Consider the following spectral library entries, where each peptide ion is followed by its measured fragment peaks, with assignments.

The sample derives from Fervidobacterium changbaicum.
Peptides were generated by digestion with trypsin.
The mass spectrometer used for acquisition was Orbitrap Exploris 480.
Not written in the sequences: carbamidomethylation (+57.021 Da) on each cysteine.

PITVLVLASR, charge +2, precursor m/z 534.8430
120.081	5	?
129.102	1	?
136.076	2	?
158.092	2	y1-NH3
173.128	4	int(TV-CO)
175.118	8	y1
183.149	90	a2
185.166	1	int(VL-CO)
187.145	2	int(IT-CO)
201.123	5	int(TV)
211.144	27	b2
213.160	3	int(VL)
215.139	4	int(IT)
226.553	12	?
229.156	1	?
245.125	2	y2-NH3
256.129	1	?
262.150	2	y2
268.164	4	?
272.069	1	?
279.134	4	?
294.181	10	b3-H2O
296.197	1	int(ITV-H2O)
299.060	1	?
312.191	16	b3
314.207	4	int(ITV)
316.161	2	y3-NH3
333.188	5	y3
365.254	3	?
383.266	3	a4
393.250	6	b4-H2O
411.261	5	b4
413.274	3	int(TVLV)
429.246	2	y4-NH3
446.273	10	y4
506.330	1	b5-H2O
525.832	2	precursor-H2O^2
526.345	2	?
528.314	1	y5-NH3
545.340	22	y5
658.424	32	y6
757.491	20	y7
814.515	3	?
840.528	2	y8-H2O
841.521	1	y8-NH3
858.540	100	y8
868.523	2	?
953.627	2	?
971.623	17	y9
Match confidence: 99%

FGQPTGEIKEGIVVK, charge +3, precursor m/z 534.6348
120.081	100	imm F
129.066	3	?
129.102	24	y1-H2O
130.086	9	y1-NH3
132.080	2	?
136.076	9	?
141.064	2	?
143.118	2	int(GI-CO)
147.113	19	y1
158.092	3	int(GQ-CO)
169.061	5	?
171.112	8	int(GI)
173.092	5	?
173.128	2	y3^2
175.119	13	?
177.102	8	a2
181.096	2	int(PT-H2O)
183.149	2	?
186.087	7	int(GQ)
186.123	11	?
197.128	2	?
199.107	7	int(PT)
201.124	3	?
205.097	12	b2
214.118	5	?
214.604	2	?
222.124	10	?
226.537	11	?
226.569	10	?
228.170	3	y2-H2O
229.156	2	y2-NH3
241.064	2	?
245.128	2	?
246.181	10	y2
251.084	5	?
255.143	2	?
261.089	3	?
272.169	3	?
276.103	3	?
287.003	2	?
288.118	2	int(TGE)
305.160	2	a3
333.153	8	b3
345.250	4	y3
357.175	2	?
367.160	2	?
385.169	9	int(PTGE)
423.917	3	y12^3
455.259	2	?
460.601	3	?
470.261	4	?
498.255	4	int(PTGEI)
498.795	4	?
515.358	4	y5
517.239	3	?
527.318	4	y10-H2O^2
536.325	5	y10^2
536.834	2	?
545.278	2	?
586.845	9	y11^2
626.367	5	y12-H2O^2
635.373	36	y12^2
644.399	5	y6
690.395	3	y13-H2O^2
690.898	7	y13-NH3^2
710.396	2	?
719.400	3	b14-H2O^2
727.926	3	y14^2
728.414	3	?
737.390	2	?
743.445	8	?
772.488	9	y7
773.501	3	?
789.358	3	?
790.381	2	?
829.487	2	?
856.524	6	?
885.578	7	y8
925.508	6	?
927.510	3	?
1024.565	6	?
1071.639	8	y10
1123.644	4	?
1172.681	5	y11
1269.752	3	y12
1419.253	2	?
Match confidence: 99%

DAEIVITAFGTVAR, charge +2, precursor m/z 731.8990
120.080	35	imm F
129.102	13	?
133.064	12	?
136.075	10	?
148.061	13	?
155.082	4	?
157.096	7	?
159.076	24	a2
159.091	15	?
166.053	19	?
169.133	6	?
173.618	5	?
175.118	27	y1
185.165	8	int(IV-CO)
187.070	46	b2
197.128	8	int(IT-H2O)
199.179	6	?
201.123	8	int(TV)
207.112	15	?
213.159	7	int(IV)
215.138	20	int(IT)
226.119	9	?
226.537	46	?
226.569	38	?
227.175	6	?
229.155	8	?
235.092	15	?
243.132	12	int(EI)
316.114	100	b3
387.200	5	?
401.207	7	?
404.880	6	?
415.180	6	?
423.205	5	?
429.196	42	b4
430.208	6	?
442.974	6	?
446.278	6	y4
494.228	6	?
497.728	5	?
503.294	14	y5
504.305	5	?
528.267	13	b5
536.145	5	?
536.316	9	?
597.807	5	?
606.315	22	?
611.307	8	?
641.395	5	?
649.404	6	?
650.361	27	y6
701.982	6	?
721.396	32	y7
739.394	5	?
745.020	6	?
777.366	5	?
778.390	5	?
822.443	68	y8
827.448	6	?
935.530	85	y9
1034.593	70	y10
1121.516	6	?
1147.683	11	y11
1194.587	5	?
Match confidence: 99%

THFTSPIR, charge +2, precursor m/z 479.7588
120.081	25	imm F
129.102	40	?
130.086	7	?
133.043	4	?
136.075	21	?
143.118	5	?
147.112	12	?
157.293	4	?
158.094	4	y1-NH3
166.060	11	?
167.093	20	?
172.107	7	?
173.127	9	?
175.118	33	y1
177.102	6	?
178.056	3	?
183.114	4	?
183.150	5	?
185.093	5	?
195.088	29	?
197.129	9	?
199.108	5	?
201.121	5	?
204.075	4	?
204.134	5	?
211.118	10	a2
221.101	8	b2-H2O
222.087	15	?
226.532	15	?
226.564	33	?
227.103	9	?
233.131	18	?
239.045	4	?
239.113	59	b2
239.141	5	?
240.206	4	?
257.138	8	?
261.128	11	?
265.942	3	?
276.101	5	?
279.133	48	?
285.134	6	?
305.159	4	?
317.859	4	?
356.163	4	?
360.195	14	?
368.226	8	y3-NH3
368.684	10	?
386.183	10	b3
414.245	12	?
415.248	39	?
416.257	5	?
429.234	16	y7^2
471.268	4	?
472.286	10	y4
498.211	7	?
539.238	23	?
573.332	34	y5
590.525	4	?
639.310	8	?
652.329	19	?
663.295	12	?
680.318	24	?
703.373	4	y6-NH3
720.401	100	y6
Match confidence: 99%

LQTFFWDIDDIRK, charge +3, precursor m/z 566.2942
120.081	40	imm F
128.811	2	?
129.102	5	y1-H2O
130.050	2	?
130.065	5	?
131.118	15	?
132.081	3	?
136.075	3	?
142.122	4	?
143.117	3	?
147.111	2	y1
159.091	30	imm W
169.134	3	?
175.086	4	?
175.118	3	?
179.048	5	?
187.087	2	?
187.144	96	?
197.128	4	?
200.139	7	y3-NH3^2
207.113	3	?
208.096	3	?
212.101	2	?
214.156	2	a2
215.138	46	?
221.127	17	?
225.123	6	b2-NH3
225.157	3	?
226.552	44	?
228.134	4	?
232.141	2	?
235.106	3	?
242.150	7	b2
246.122	2	?
249.122	11	?
263.085	2	?
267.149	3	?
276.100	60	?
288.204	3	?
302.115	2	?
306.159	4	?
325.188	2	b3-H2O
334.153	3	?
334.677	2	?
342.142	2	?
343.192	5	b3
343.785	2	?
354.199	4	?
396.190	2	int(TFF)
402.246	2	?
403.174	3	?
416.298	14	y3
431.227	3	?
437.732	2	y7^2
449.179	3	int(FWD)
472.251	2	b4-H2O
479.232	2	?
482.271	6	?
499.298	61	?
499.390	3	?
522.258	3	y8-NH3^2
528.720	2	?
530.768	3	y8^2
531.322	7	y4
544.773	2	?
630.335	2	?
646.348	13	y5
685.374	14	?
746.366	4	?
759.437	11	y6
772.407	40	?
783.889	3	y12-NH3^2
874.457	21	y7
875.447	9	?
876.473	3	?
901.464	3	?
919.475	100	?
1060.539	12	y8
1079.511	2	?
1207.612	5	y9
Match confidence: 99%

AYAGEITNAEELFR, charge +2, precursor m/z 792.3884
120.081	5	imm F
129.066	8	int(AG)
129.102	8	?
130.049	2	?
133.043	3	?
136.076	42	imm Y
159.077	3	int(GE-CO)
175.119	14	y1
183.149	3	?
187.071	7	int(GE)
187.144	2	int(IT-CO)
197.129	3	int(IT-H2O)
201.088	4	int(AE)
207.088	4	?
207.113	74	a2
213.160	3	?
215.139	3	int(IT)
217.118	3	?
226.527	4	?
226.558	47	?
229.155	8	?
230.114	2	?
235.077	3	?
235.107	56	b2
243.135	3	int(EI)
251.104	2	?
258.109	26	int(AGE)
276.102	3	?
291.135	2	?
292.130	4	int(YAG)
295.137	2	?
300.155	5	int(GEI)
305.161	2	y2-NH3
306.143	10	b3
319.129	2	?
320.125	6	?
322.188	7	y2
323.184	2	?
326.177	2	?
329.145	6	?
335.174	2	?
341.315	2	?
343.197	4	?
363.163	5	b4
364.189	10	?
371.191	5	int(AGEI)
376.150	3	?
390.160	3	?
393.182	2	?
397.204	2	?
403.164	2	?
421.173	4	int(YAGE)
435.273	10	y3
447.186	6	?
463.255	6	?
464.214	7	a5
472.249	3	?
492.207	6	b5
534.262	3	?
560.274	3	?
564.313	10	y4
577.298	4	?
663.299	2	?
693.357	14	y5
729.795	3	?
757.075	3	?
764.392	20	y6
766.920	3	?
861.416	5	y7-NH3
862.429	3	?
878.436	32	y7
961.479	3	y8-H2O
962.458	6	y8-NH3
979.483	100	y8
1074.555	2	y9-H2O
1075.543	3	y9-NH3
1092.566	55	y9
1094.588	5	?
1203.595	3	y10-H2O
1221.612	15	y10
1260.620	3	y11-H2O
1261.602	4	y11-NH3
1262.629	3	?
1278.631	47	y11
1280.626	7	?
1332.640	4	y12-NH3
1349.661	39	y12
1351.691	5	?
Match confidence: 99%